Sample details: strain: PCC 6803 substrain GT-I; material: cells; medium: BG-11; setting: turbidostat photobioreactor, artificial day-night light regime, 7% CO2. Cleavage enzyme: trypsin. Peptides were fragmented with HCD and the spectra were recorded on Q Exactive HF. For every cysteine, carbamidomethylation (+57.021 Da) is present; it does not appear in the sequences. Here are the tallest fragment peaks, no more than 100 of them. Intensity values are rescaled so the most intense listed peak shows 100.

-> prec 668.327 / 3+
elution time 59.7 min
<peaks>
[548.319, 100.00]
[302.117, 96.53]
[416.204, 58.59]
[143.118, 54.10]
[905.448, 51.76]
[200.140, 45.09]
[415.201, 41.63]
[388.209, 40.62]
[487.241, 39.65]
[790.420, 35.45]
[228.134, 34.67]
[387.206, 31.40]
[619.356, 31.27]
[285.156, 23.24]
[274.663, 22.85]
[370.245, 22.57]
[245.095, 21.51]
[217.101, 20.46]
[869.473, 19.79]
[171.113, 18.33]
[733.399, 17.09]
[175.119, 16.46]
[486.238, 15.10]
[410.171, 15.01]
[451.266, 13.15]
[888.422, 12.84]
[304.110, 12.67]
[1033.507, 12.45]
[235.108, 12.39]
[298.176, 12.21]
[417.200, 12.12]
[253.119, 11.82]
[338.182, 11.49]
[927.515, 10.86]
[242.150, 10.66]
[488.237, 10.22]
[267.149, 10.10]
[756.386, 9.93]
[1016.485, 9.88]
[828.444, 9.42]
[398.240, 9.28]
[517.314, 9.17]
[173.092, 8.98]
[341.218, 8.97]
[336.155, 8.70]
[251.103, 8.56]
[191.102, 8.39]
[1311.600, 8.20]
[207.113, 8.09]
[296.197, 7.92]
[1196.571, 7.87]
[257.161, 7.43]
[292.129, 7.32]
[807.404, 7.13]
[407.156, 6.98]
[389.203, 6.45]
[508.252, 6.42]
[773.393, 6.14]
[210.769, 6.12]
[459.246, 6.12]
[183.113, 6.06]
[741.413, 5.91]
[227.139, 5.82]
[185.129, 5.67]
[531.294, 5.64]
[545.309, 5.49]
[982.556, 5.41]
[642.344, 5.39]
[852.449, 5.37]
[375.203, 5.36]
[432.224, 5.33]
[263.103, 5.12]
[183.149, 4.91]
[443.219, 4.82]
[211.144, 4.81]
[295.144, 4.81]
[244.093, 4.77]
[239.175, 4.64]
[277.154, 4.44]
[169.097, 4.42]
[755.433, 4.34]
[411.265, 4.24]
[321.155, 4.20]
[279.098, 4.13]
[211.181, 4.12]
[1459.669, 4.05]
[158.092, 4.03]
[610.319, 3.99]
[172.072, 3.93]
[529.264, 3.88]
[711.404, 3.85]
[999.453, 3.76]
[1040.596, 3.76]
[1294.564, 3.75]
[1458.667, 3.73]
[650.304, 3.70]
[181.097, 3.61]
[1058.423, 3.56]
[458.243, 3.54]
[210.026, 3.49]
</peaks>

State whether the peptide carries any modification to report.
Negative.

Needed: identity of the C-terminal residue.
The residue is arginine (R).

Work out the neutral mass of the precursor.
In daltons, 2001.959, from (m/z − 1.00728) × 3.

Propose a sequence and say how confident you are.
GIGGIFFDYQDGNAPLYR (99%)

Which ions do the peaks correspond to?
175.119  y1
338.182  y2
451.266  y3
548.319  y4
274.663  y4²⁺
619.356  y5
733.399  y6
790.420  y7
905.448  y8
1033.507  y9
1196.571  y10
1311.600  y11
1458.667  y12
888.422  y15²⁺
171.113  b2
228.134  b3
285.156  b4
398.240  b5
545.309  b6
807.404  b8
158.092  y1-NH3
321.155  y2-NH3
531.294  y4-NH3
773.393  y7-NH3
1016.485  y9-NH3
508.252  y9-H2O²⁺
1294.564  y11-NH3
143.118  a2
200.140  a3
257.161  a4
370.245  a5
517.314  a6
169.097  int(AP)
172.072  int(GN)
183.149  int(PL-CO)
211.144  int(PL)
235.108  int(FD-CO)
244.093  int(QD)
251.103  int(DY-CO)
263.103  int(FD)
267.149  int(FF-CO)
277.154  int(LY)
279.098  int(DY)
292.129  int(YQ)
295.144  int(FF)
341.218  int(IGGI)
375.203  int(GGIF)
407.156  int(DYQ)
410.171  int(FFD)
1459.669  y12 M+1

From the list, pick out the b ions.
b2, b3, b4, b5, b6 and b8.